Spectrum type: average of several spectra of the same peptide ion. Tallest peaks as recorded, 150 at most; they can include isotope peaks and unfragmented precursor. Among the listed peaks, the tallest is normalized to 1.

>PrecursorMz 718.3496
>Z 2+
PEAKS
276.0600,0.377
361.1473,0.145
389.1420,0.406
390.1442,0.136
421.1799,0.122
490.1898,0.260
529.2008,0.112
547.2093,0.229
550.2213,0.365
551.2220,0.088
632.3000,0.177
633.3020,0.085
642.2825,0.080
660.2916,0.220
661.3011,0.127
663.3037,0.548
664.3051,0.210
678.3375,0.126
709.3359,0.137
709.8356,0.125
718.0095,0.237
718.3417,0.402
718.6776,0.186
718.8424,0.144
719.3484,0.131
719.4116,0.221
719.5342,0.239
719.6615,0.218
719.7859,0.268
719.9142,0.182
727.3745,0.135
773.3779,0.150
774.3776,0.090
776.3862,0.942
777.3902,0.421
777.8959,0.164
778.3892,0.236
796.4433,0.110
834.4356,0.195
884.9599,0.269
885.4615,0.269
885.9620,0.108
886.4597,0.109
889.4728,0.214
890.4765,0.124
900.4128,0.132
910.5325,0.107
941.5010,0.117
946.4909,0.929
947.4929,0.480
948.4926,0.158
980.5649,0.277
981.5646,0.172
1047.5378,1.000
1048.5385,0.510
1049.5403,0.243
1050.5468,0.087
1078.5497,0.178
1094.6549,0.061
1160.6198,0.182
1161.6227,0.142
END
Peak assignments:
421.18	y3
550.22	y4
663.30	y5
776.39	y6
889.47	y7
946.49	y8
1047.54	y9
1160.62	y10
276.06	b2
389.14	b3
490.19	b4
547.21	b5
660.29	b6
773.38	b7
529.20	b5-H2O
642.28	b6-H2O
361.15	a3
632.30	a6
709.34	prec-H2O²⁺
718.34	prec²⁺
390.14	b3 13C
551.22	y4 13C
633.30	a6 13C
661.30	b6 13C
664.31	y5 13C
709.84	prec-H2O²⁺ 13C
718.84	prec²⁺ 13C
719.35	prec²⁺ 13C2
774.38	b7 13C
777.39	y6 13C
778.39	y6 13C2
890.48	y7 13C
947.49	y8 13C
948.49	y8 13C2
1048.54	y9 13C
1049.54	y9 13C2
1050.55	y9 13C3
1161.62	y10 13C
Candidate: C[+57.0215]DITGILLEMDR
Assignment confidence: 99%
Alternatives: none
Elemental formula: C59H102N16O21S2 | Explained intensity: 72%

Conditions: The analysed material came from Zea mays. Tandem mass spectra were obtained by CID.